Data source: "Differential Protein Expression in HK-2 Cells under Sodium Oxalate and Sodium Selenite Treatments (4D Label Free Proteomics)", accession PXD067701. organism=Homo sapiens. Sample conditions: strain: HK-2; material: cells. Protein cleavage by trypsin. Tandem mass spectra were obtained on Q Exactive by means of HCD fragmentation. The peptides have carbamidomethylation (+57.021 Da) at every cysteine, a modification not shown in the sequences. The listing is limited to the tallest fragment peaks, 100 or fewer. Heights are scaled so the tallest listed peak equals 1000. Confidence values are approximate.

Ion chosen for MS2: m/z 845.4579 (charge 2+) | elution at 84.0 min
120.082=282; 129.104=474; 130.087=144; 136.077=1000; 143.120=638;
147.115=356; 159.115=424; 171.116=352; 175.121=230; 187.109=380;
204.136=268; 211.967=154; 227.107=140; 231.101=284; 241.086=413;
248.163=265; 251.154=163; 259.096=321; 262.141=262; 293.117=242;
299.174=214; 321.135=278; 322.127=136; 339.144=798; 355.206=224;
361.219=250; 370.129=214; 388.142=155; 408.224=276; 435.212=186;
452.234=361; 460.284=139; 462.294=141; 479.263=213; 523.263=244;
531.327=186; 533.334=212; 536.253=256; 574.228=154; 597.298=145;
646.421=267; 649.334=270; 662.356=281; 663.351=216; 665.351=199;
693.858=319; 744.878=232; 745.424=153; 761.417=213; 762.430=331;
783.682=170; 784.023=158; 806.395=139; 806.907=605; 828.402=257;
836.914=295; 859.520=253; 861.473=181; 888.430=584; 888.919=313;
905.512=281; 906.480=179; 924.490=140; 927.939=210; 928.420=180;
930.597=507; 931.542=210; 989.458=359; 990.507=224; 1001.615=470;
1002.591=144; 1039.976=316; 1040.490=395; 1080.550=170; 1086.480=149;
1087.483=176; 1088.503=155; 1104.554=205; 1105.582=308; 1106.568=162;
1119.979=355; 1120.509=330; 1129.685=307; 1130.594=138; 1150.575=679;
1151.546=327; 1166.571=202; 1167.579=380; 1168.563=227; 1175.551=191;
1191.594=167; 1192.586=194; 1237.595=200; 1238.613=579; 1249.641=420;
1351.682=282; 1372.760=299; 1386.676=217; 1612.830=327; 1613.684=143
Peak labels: y1-H2O = 129.104 | y1-NH3 = 130.087 | y1 = 147.115 | a2 = 159.115 | b2 = 187.109 | y2 = 248.163 | y4 = 462.294 | y5 = 533.334 | y6 = 646.421 | y8 = 859.520 | y10 = 1001.615 | y11 = 1129.685 | y14 = 1372.760
ID: SVMGGEQAANVLATITK
Reliability: 0.90
PTMs: none | Elemental formula: C71H124N20O25S | Monoisotopic mass: 1688.8767 Da | Mass error: +14.5 ppm | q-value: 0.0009 | Species: Homo sapiens | Observed mass: 1688.901 Da | Order taken from the database: S1-V2, G4-E6, N10-V11, T14-I15